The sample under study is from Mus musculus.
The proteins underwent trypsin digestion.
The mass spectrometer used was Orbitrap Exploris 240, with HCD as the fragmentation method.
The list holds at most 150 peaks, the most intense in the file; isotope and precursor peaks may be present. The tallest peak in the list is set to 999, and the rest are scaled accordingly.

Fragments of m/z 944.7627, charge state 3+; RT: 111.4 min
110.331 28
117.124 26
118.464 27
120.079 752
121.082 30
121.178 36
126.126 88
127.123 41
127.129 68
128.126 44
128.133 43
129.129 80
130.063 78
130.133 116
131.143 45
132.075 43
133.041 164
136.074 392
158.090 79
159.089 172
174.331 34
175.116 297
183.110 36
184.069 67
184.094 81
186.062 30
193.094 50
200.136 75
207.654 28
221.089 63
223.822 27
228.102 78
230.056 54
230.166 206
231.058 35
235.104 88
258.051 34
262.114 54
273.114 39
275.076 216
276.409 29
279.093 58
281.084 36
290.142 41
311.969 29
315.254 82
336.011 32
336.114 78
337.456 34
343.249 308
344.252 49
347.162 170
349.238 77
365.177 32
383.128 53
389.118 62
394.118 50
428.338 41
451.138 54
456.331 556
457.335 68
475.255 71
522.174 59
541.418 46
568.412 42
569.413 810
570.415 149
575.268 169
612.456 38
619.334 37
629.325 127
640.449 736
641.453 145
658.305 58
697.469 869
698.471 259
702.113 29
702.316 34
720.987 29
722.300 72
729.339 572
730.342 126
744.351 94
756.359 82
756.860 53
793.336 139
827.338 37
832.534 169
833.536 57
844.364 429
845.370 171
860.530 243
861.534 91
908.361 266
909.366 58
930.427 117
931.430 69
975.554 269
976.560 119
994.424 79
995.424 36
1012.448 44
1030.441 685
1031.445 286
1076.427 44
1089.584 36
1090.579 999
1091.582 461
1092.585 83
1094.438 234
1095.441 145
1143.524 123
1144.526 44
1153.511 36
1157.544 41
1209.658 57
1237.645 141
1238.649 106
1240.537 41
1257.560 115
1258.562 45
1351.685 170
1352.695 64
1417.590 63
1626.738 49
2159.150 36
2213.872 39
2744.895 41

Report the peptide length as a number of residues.
Length: 21 residues.

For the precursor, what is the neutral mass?
2831.266 Da, calculated as (m/z − 1.00728) × 3.

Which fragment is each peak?
imm. F 120.079, imm. F 13C 121.082, reporter 126.126, reporter 127.123, reporter 127.129, reporter 128.126, reporter 128.133, reporter 129.129, reporter 130.133, reporter 131.143, imm. C(cam) 133.041, imm. Y 136.074, y1-NH3 158.090, imm. W 159.089, y1 175.116, GY-CO internal 193.094, GY internal 221.089, cleaved tag 230.166, DD internal 231.058, FN internal 262.114, y2-NH3 273.114, NC[+57.0215] internal 275.076, YD internal 279.093, y2 290.142, a1 315.254, GYD internal 336.114, b1 343.249, b1 13C 344.252, y3 347.162, NC[+57.0215]N internal 389.118, YDD internal 394.118, a2 428.338, GYDD internal 451.138, b2 456.331, b2 13C 457.335, a3 541.418, b3 569.413, b3 13C 570.415, y4 575.268, a4 612.456, b4 640.449, b4 13C 641.453, y5-CH4SO 658.305, b5 697.469, b5 13C 698.471, y5 722.300, y6-CH4SO 729.339, y6-CH4SO 13C 730.342, y6 793.336, a6 832.534, a6 13C 833.536, y7-CH4SO 844.364, y7-CH4SO 13C 845.370, b6 860.530, b6 13C 861.534, y7 908.361, y7 13C 909.366, b7 975.554, b7 13C 976.560, y8-CH4SO 1030.441, y8-CH4SO 13C 1031.445, y8-H2O 1076.427, b8 1090.579, b8 13C 1091.582, b8 13C2 1092.585, y8 1094.438, y8 13C 1095.441, y9-CH4SO 1143.524, y9-CH4SO 13C 1144.526, a9 1209.658, b9 1237.645, b9 13C 1238.649, y10-CH4SO 1257.560, y10-CH4SO 13C 1258.562, b10 1351.685, b10 13C 1352.695, y11-CH4SO 1417.590

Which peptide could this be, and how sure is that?
#1 [+229.1629]-LLLAGYDDFNC[+57.0215]NIWDAM[+15.9949]K[+100.0160]GDR, 0.90

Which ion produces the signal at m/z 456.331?
Identity of m/z 456.331: b2 - the first 2 residues (LL), charge 1+.